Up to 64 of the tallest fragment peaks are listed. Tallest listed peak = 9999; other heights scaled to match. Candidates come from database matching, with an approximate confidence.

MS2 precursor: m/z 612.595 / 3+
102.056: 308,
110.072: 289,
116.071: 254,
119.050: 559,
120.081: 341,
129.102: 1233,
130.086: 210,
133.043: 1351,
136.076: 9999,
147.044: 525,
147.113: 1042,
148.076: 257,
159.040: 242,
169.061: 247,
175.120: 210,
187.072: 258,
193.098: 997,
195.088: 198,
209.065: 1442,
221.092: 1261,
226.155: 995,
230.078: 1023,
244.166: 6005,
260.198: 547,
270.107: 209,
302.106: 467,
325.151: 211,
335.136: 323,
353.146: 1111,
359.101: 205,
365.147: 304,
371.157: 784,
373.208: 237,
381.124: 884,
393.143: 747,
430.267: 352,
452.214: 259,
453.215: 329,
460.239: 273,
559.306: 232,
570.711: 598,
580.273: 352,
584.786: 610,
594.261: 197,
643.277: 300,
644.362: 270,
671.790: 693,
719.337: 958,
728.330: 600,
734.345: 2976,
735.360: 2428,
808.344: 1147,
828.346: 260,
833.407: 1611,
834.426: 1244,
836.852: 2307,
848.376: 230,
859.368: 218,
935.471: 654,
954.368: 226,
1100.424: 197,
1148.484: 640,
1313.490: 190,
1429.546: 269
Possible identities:
1. YGC[Carbamidomethyl]LGHGNEEC[Carbamidomethyl]ESVPK 99%
PTMs: carbamidomethylation on C3 and carbamidomethylation on C11 | Calculated monoisotopic mass: 1834.7614 Da | Cleavages seen: 12 of 15 | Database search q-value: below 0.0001 | Neutral mass: 1834.763 Da
Fragment assignments:
- immonium E, 102.056
- immonium H, 110.072
- y1-H2O, 129.102
- y1-NH3, 130.086
- immonium C(cam), 133.043
- immonium Y, 136.076
- y1, 147.113
- a2, 193.098
- int GH, 195.088
- b2, 221.092
- y2-H2O, 226.155
- y2, 244.166
- b3, 381.124
- y4, 430.267
- y5, 559.306
- y11++, 643.277
- y12++, 671.790
- y6, 719.337
- y13++, 728.330
- y14++, 808.344
- y15-NH3++, 828.346
- y15++, 836.852
- y7, 848.376
- b10-NH3, 1100.424
- y10, 1148.484

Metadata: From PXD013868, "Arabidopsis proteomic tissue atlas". Taxon: Arabidopsis thaliana. Sample conditions: strain: Columbia-0; genotype: wild type. Proteins were subjected to digestion with trypsin. Measured on Q Exactive HF (HCD).